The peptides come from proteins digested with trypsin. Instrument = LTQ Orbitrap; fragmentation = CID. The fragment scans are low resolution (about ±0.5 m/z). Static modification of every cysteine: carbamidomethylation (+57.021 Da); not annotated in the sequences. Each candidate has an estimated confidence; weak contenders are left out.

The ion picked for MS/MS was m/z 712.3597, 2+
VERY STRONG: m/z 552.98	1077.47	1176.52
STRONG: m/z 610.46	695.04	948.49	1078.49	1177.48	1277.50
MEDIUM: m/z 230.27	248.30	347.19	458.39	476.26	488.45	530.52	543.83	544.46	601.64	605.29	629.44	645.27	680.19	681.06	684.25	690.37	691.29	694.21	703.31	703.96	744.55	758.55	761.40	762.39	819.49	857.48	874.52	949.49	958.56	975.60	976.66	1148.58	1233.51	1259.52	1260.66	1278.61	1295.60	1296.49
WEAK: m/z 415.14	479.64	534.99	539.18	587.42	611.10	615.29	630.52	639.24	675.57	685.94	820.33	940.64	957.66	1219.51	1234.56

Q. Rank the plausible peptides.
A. {"GFDETIREEVTK": "99%"}

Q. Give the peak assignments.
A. 248.30 -> y2 | 347.19 -> y3 | 458.39 -> y4-H2O | 476.26 -> y4 | 488.45 -> y8++ | 543.83 -> y9-H2O++ | 552.98 -> y9++ | 587.42 -> y5-H2O | 605.29 -> y5 | 610.46 -> y10++ | 645.27 -> b6-H2O | 703.31 -> precursor-H2O++ | 761.40 -> y6 | 762.39 -> y6 isotope | 819.49 -> b7 | 820.33 -> b7 isotope | 857.48 -> y7-NH3 | 874.52 -> y7 | 948.49 -> b8 | 949.49 -> b8 isotope | 957.66 -> y8-H2O | 958.56 -> y8-NH3 | 975.60 -> y8 | 976.66 -> y8 isotope | 1077.47 -> b9 | 1078.49 -> b9 isotope | 1148.58 -> a10 | 1176.52 -> b10 | 1177.48 -> b10 isotope | 1219.51 -> y10 | 1259.52 -> b11-H2O | 1260.66 -> b11-H2O isotope | 1277.50 -> b11 | 1278.61 -> b11 isotope

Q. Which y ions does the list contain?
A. y2, y3, y4, y5, y6, y7, y8, y9 and y10.

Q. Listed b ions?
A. b7, b8, b9, b10 and b11.